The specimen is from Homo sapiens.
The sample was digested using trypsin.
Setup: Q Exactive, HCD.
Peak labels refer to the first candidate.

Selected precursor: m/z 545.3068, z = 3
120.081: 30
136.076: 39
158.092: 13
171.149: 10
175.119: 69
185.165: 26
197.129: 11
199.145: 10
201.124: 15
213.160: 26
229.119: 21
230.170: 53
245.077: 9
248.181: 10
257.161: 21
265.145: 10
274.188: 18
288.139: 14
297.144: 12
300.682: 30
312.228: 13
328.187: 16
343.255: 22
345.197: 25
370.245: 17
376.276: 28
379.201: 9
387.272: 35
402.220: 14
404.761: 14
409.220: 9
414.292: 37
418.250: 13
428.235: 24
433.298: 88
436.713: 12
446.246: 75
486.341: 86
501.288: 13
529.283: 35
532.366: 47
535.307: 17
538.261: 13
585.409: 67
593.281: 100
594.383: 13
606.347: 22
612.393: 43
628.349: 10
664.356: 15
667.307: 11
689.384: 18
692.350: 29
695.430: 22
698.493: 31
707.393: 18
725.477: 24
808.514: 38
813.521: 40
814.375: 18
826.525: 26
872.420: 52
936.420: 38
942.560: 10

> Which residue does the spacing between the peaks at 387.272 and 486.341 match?
Delta = 99.069; match: valine (V) (residue mass 99.068).

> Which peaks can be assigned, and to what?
{"y1-17": 158.092, "int VV-28": 171.149, "y1": 175.119, "int LV-28": 185.165, "int VV": 199.145, "int VE-28": 201.124, "int LV": 213.160, "int VE": 229.119, "whole tag": 230.170, "int ED": 245.077, "y2-17": 257.161, "y2": 274.188, "int LVV": 312.228, "int DLV": 328.187, "b1": 345.197, "y3-17": 370.245, "y3": 387.272, "a2": 418.250, "b2-18": 428.235, "b2": 446.246, "y4": 486.341, "b3-64": 529.283, "y5": 585.409, "b3": 593.281, "b4-64": 628.349, "a4": 664.356, "b4": 692.350, "y6": 698.493, "y7": 813.521, "b6-64": 872.420, "b6": 936.420, "y8": 942.560}

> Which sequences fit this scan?
#1 [TMT6plex]-DTM[Oxidation]VEDLVVLVR [99%]

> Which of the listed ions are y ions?
y1, y2, y3, y4, y5, y6, y7 and y8.

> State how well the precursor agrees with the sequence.
Calc. m/z 545.3059, error +1.6 ppm.

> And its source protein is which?
Complement component C8 beta chain (C8B, P07358), residues 417 to 428.